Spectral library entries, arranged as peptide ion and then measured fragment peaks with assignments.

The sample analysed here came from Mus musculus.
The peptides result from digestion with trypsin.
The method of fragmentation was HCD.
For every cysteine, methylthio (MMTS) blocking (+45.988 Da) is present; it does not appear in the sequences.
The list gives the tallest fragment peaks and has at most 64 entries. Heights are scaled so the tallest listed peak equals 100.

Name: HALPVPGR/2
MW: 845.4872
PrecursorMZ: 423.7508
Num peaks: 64
70.066 13 imm. P
72.081 36 imm. V
84.045 5
84.081 11
86.097 12 imm. L/I
101.071 4
104.053 7
110.072 100 imm. H
111.069 3
120.081 4
129.102 12
130.086 7
136.076 3
138.066 4
147.113 9
155.093 13
159.113 14
171.149 19
175.119 9 y(1)
181.108 8 a(2)
186.087 7
199.145 4
208.226 3
208.239 6
209.103 31 b(2)
240.134 3
240.154 4
248.115 4
249.098 9
249.118 5
250.102 10
257.161 5
258.164 5
266.125 32
267.128 47
285.156 7
286.159 10
289.113 3
303.302 3
304.177 16 b(3)-H2O
305.136 9
306.139 16
312.166 4 y(3)-NH3
322.188 6 b(3)
323.146 23
324.149 52
329.194 3 y(3)
331.164 27
360.185 9
361.197 3
377.214 3
378.194 3
388.181 4
394.220 5
395.223 70
405.207 4
407.835 3
465.258 3
524.259 9
525.315 23 y(5)
638.400 7 y(6)
647.337 6
661.320 5
709.438 4 y(7)
P(correct): 98%

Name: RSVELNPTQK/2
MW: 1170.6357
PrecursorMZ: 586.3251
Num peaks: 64
147.113 21 y(1)
171.112 5
175.119 6
178.229 7
181.097 8
213.160 19
228.134 6 int. LN
240.134 6
244.129 6
257.161 12 y(2)-H2O
258.145 21 y(2)-NH3
261.156 31
262.139 7
263.070 5
275.171 16 y(2)
285.135 5
309.155 5 int. PTQ-H2O
310.176 5
326.182 20 b(3)-NH3
326.242 7
327.166 10 int. PTQ
343.209 5 b(3)
357.213 5
374.239 42
402.675 7
411.680 7
421.703 5
426.241 6
426.733 7
431.725 5
440.238 12 b(8)-H2O 2+
440.286 7
449.242 6 b(8) 2+
455.261 7 y(4)-H2O
470.212 19
472.251 13 b(4)
473.274 25 y(4)
528.742 6
529.234 8
535.218 8
537.746 62
559.209 5
564.312 6
568.806 7
569.304 9 y(5)-H2O
577.320 31 precursor-H2O 2+
577.816 45 precursor-NH3 2+
578.230 5
580.543 6
638.268 8
671.384 6 a(6)
682.347 6 b(6)-NH3
699.378 100 b(6)
779.393 5
813.351 7
853.449 7
869.484 13 a(8)
879.469 15 b(8)-H2O
888.356 6
897.478 34 b(8)
939.411 13
997.543 9 a(9)
1025.537 26 b(9)
1043.551 6
P(correct): 99%

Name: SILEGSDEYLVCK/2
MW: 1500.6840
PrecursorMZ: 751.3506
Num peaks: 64
147.113 10 y(1)
159.092 5
173.128 100 a(2)
175.119 6
178.228 12
183.149 9
185.165 5
200.139 7
201.123 82 b(2)
211.144 9
215.139 30 int. LE-CO
228.134 6
243.134 30 int. LE
259.181 11
287.176 5
296.110 23 y(2)
296.197 4 b(3)-H2O
300.156 5 int. LEG
312.156 4
312.683 6
314.207 23 b(3)
319.161 4
350.219 10
395.178 19 y(3)
403.197 5
417.246 4
443.251 5 b(4)
474.294 5
474.795 5
487.299 7
500.163 6
508.262 13 y(4)
552.195 5
577.273 4
617.839 5
624.357 13
663.226 5
665.278 8
671.325 11 y(5)
674.386 5
677.399 5
692.409 4
737.441 11
764.347 7
776.308 8
794.323 7
800.367 12 y(6)
805.385 12
805.489 5
893.388 6
904.452 14
904.564 6
915.393 10 y(7)
947.586 9
1002.422 13 y(8)
1017.538 5
1059.447 95 y(9)
1106.547 4
1170.480 15 y(10)-H2O
1174.578 5
1188.490 66 y(10)
1233.672 9
1301.573 48 y(11)
1347.752 7
P(correct): 99%